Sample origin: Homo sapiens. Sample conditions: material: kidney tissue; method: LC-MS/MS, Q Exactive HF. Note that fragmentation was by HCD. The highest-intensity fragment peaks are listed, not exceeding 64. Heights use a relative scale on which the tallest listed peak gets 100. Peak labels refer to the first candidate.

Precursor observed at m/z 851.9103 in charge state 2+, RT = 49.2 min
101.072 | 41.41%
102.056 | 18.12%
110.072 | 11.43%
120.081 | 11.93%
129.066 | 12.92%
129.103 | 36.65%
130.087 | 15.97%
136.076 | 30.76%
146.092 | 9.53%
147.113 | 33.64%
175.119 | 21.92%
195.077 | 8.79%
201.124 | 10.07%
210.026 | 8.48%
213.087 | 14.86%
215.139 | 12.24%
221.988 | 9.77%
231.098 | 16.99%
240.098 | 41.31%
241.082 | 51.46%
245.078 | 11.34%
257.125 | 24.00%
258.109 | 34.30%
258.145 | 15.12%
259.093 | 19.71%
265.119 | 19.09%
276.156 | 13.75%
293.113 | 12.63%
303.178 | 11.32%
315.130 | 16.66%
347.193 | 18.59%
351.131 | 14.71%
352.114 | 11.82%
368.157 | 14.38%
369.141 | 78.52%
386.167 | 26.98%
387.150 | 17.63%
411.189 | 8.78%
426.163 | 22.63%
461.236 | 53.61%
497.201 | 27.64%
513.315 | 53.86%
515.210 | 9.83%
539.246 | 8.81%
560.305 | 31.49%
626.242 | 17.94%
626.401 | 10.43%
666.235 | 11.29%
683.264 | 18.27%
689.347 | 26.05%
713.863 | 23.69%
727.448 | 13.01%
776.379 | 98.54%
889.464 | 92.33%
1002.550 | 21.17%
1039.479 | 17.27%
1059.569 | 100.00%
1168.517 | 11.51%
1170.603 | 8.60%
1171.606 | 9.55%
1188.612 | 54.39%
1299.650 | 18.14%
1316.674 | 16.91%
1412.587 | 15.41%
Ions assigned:
147.11 → y1
276.16 → y2
347.19 → y3
461.24 → y4
560.31 → y5
689.35 → y6
776.38 → y7
889.46 → y8
1002.55 → y9
1059.57 → y10
1188.61 → y11
1316.67 → y12
259.09 → b2
387.15 → b3
515.21 → b4
129.10 → y1-H2O
130.09 → y1-NH3
258.15 → y2-H2O
1170.60 → y11-H2O
1299.65 → y12-NH3
713.86 → y13-H2O++
241.08 → b2-H2O
369.14 → b3-H2O
497.20 → b4-H2O
626.24 → b5-H2O
683.26 → b6-H2O
102.06 → a1
231.10 → a2
201.12 → internal LS
240.10 → internal EQ-H2O
257.13 → internal QQ
258.11 → internal EQ
315.13 → internal QEG
368.16 → internal EQQ-H2O
386.17 → internal EQQ
101.07 → imm. Q
1171.61 → y11-H2O 13C
Proposed peptide: EEQQEGLLSEVNAEK (confidence 0.99)
Formula: C70H115N19O30; Calculated mass: 1701.8057 Da; Share of listed intensity explained: 74%; Bonds covered: 13 of 14; From protein: Transcriptional repressor CTCF (CTCF, P49711); Species: Homo sapiens; Precursor neutral mass: 1701.806 Da; Order not shown by the fragments: none